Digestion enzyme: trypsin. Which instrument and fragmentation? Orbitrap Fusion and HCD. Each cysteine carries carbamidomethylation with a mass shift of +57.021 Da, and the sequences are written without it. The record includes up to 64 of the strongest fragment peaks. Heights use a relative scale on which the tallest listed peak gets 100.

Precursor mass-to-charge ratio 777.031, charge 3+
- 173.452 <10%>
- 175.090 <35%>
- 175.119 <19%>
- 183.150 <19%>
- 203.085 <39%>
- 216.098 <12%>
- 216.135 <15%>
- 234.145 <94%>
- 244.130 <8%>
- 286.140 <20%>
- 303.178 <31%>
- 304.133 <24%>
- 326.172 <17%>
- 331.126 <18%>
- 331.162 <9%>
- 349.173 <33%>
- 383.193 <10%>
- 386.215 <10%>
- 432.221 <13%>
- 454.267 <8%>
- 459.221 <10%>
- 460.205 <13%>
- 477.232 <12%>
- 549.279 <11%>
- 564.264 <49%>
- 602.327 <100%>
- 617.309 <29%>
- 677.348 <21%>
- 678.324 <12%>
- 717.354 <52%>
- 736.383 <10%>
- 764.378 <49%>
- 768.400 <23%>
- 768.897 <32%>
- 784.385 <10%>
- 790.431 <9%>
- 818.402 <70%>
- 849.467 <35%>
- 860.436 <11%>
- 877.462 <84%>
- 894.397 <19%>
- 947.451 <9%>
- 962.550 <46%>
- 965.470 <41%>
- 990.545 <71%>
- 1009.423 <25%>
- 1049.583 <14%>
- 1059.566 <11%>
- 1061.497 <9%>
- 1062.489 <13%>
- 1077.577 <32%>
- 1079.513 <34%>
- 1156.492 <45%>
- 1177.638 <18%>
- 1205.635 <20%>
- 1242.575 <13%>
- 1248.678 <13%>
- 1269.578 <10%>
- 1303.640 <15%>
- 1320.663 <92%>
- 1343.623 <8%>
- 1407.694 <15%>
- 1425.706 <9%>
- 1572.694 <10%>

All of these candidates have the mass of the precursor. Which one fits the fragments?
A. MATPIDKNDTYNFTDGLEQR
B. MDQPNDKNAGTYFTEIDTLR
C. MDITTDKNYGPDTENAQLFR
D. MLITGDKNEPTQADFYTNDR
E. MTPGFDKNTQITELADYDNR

The peptide is MATPIDKNDTYNFTDGLEQR (A). Matched b and y ions per candidate: 13 for A, 1 for B, 3 for C, 1 for D and 2 for E.

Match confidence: 99%
Peaks accounted for: 175.090 is a_2; 175.119 is y_1; 203.085 is b_2; 286.140 is int DGL; 303.178 is y_2; 304.133 is b_3; 326.172 is int PID; 331.126 is int NDT; 432.221 is y_3; 454.267 is int PIDK; 459.221 is int KNDT; 602.327 is y_5; 717.354 is y_6; 818.402 is y_7; 947.451 is y_8-H2O; 965.470 is y_8; 1061.497 is y_9-H2O; 1062.489 is y_9-NH3; 1079.513 is y_9; 1242.575 is y_10; 1343.623 is y_11; 1572.694 is y_13
Likely also present: RLMSEFLLSQDSK (2+, m/z 777.40): 234.145 is y_2; 349.173 is y_3; 477.232 is y_4; 564.264 is y_5; 617.309 is b_5; 677.348 is y_6; 764.378 is b_6; 790.431 is y_7; 877.462 is b_7; 990.545 is b_8; 1077.577 is b_9; 1205.635 is b_10; 1320.663 is b_11; 1407.694 is b_12